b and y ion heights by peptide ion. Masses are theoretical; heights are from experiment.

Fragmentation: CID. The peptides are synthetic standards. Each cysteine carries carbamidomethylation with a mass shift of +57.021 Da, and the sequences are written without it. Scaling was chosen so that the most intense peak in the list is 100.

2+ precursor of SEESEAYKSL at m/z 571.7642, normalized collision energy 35
217.082	32	b2
219.134	49	y2
346.124	24	b3
347.229	79	y3
399.206	4	y7++
433.157	12	b4
462.701	8	b8++
463.727	10	y8++
506.217	36	b9++
510.292	53	y4
528.248	5	y9++
562.199	100	b5
581.329	38	y5
633.236	26	b6
710.372	20	y6
796.300	73	b7
797.404	68	y7
924.395	63	b8
926.447	66	y8
1011.427	38	b9

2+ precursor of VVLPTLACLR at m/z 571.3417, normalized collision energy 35
199.144	18	b2
312.228	23	b3
415.731	48	y7++
448.234	4	y3
472.273	75	y8++
519.271	11	y4
623.413	6	b6
632.355	2	y5
694.450	3	b7
733.403	2	y6
830.455	100	y7
943.539	23	y8
967.565	1	b9

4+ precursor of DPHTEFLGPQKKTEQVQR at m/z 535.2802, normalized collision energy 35
433.577	12	y11+++
497.735	6	b9++
508.796	6	y8++
520.295	12	y13+++
596.992	100	y15+++
612.648	6	b16+++
621.352	18	y10++
642.678	24	y16+++
649.862	24	y11++
706.404	6	y12++

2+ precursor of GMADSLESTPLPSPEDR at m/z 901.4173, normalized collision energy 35
290.146	3	y2
375.133	2	b4
462.165	2	b5
516.241	27	y4
575.249	4	b6
603.273	4	y5
670.838	2	y12++
700.326	100	y6
704.292	12	b7
714.354	2	y13++
771.868	3	y14++
791.324	8	b8
807.386	4	y15++
813.410	4	y7
892.372	41	b9
910.463	97	y8
989.424	2	b10
1011.511	19	y9
1098.543	23	y10
1102.509	34	b11
1199.561	2	b12
1227.585	14	y11
1286.593	14	b13
1340.669	3	y12
1427.701	3	y13
1512.689	2	b15
1627.716	3	b16

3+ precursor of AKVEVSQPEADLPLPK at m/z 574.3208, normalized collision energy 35
200.139	1	b2
227.655	4	y4++
244.166	3	y2
371.708	3	b7++
377.229	2	y7++
420.235	1	b8++
428.250	3	b4
454.302	8	y4
484.756	9	b9++
490.277	100	y9++
520.275	6	b10++
527.319	13	b5
554.306	4	y10++
567.386	3	y5
597.822	4	y11++
614.351	4	b6
634.330	7	b12++
647.356	3	y12++
682.413	14	y6
739.398	6	b14++
742.409	42	b7
753.451	21	y7
761.412	3	y14++
882.493	2	y8
968.505	1	b9
979.546	12	y9

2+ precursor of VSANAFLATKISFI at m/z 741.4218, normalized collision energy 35
279.170	38	y2
366.202	19	y3
372.188	3	b4
443.225	10	b5
446.779	3	y8++
479.286	15	y4
502.282	5	b10++
520.313	1	y9++
555.832	6	y10++
558.824	6	b11++
590.293	19	b6
602.340	25	b12++
607.381	54	y5
612.853	10	y11++
648.372	16	y12++
675.874	59	b13++
691.888	4	y13++
703.377	27	b7
708.429	68	y6
774.414	14	b8
779.466	82	y7
875.462	13	b9
892.550	65	y8
1003.557	37	b10
1039.619	49	y9
1110.656	11	y10
1116.641	100	b11
1203.673	92	b12
1224.699	5	y11
1295.736	3	y12
1350.742	8	b13

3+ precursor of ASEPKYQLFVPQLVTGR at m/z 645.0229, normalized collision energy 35
232.140	2	y2
288.119	2	b3
333.188	5	y3
385.730	57	y7++
432.257	11	y4
435.264	11	y8++
459.240	4	b8++
508.798	3	y9++
513.267	2	b5
532.774	25	b9++
545.341	9	y5
565.340	2	y10++
582.308	100	b10++
630.835	4	b11++
673.399	5	y6
694.864	2	b12++
751.406	13	b13++
770.452	92	y7
800.940	11	b14++
804.389	7	b7
823.475	5	y14++
851.464	10	b15++
869.520	6	y8
887.996	2	y15++
917.473	6	b8
1016.589	3	y9
1064.541	11	b9
1163.609	24	b10

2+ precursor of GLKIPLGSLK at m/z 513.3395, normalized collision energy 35
299.208	7	b3
404.250	2	y4
412.292	50	b4
428.287	32	y8++
484.829	2	y9++
614.387	100	y6
622.429	1	b6
727.471	44	y7
766.482	1	b8
855.566	8	y8
879.566	3	b9

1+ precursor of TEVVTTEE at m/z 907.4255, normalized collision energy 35
330.166	9	b3
378.151	2	y3
429.234	11	b4
479.198	29	y4
530.282	25	b5
578.267	32	y5
631.330	29	b6
677.335	21	y6
760.372	100	b7